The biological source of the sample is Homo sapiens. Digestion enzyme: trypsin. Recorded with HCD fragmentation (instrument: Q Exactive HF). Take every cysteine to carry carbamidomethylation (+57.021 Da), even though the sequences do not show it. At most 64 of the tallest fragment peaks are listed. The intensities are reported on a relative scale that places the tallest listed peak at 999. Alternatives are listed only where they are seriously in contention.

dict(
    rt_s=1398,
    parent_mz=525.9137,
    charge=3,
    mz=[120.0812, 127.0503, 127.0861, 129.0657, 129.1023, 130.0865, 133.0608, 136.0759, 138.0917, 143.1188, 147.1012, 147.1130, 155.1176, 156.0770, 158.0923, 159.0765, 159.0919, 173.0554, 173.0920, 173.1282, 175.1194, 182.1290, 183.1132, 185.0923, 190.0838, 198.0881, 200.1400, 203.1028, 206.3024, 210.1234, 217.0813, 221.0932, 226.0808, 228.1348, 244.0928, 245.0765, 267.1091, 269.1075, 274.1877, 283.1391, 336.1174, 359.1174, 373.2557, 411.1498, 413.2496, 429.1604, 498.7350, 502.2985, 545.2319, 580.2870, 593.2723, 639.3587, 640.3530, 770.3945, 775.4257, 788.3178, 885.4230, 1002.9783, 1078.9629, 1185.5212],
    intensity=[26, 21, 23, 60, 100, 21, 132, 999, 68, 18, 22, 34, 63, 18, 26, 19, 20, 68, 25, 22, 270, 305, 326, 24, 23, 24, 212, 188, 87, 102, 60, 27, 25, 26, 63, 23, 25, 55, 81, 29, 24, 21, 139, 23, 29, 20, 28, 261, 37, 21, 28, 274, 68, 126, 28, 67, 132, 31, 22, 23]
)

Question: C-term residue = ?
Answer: Arginine, R.

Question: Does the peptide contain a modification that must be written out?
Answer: No, none to report.

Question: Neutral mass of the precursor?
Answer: First m/z − 1.00728, then × 3: 1574.719 Da.

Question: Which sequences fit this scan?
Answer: {"QVYGDQDMHEVVR": 0.99}

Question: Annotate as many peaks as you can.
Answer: y1 = 175.1194 | y2 = 274.1877 | y3 = 373.2557 | y4 = 502.2985 | y5 = 639.3587 | y6 = 770.3945 | y7 = 885.4230 | y10 = 1185.5212 | y10++ = 593.2723 | b2 = 228.1348 | y1-NH3 = 158.0923 | y8-NH3++ = 498.7350 | b2-H2O = 210.1234 | b5-H2O = 545.2319 | b7-H2O = 788.3178 | a2 = 200.1400 | internal GD = 173.0554 | internal YG = 221.0932 | internal DQ = 244.0928 | internal HE = 267.1091 | internal MH = 269.1075 | internal YGD = 336.1174 | internal DQD = 359.1174 | imm. Y = 136.0759

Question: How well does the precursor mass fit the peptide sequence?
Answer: By calculation the m/z is 525.9122, which means an error of +2.9 ppm.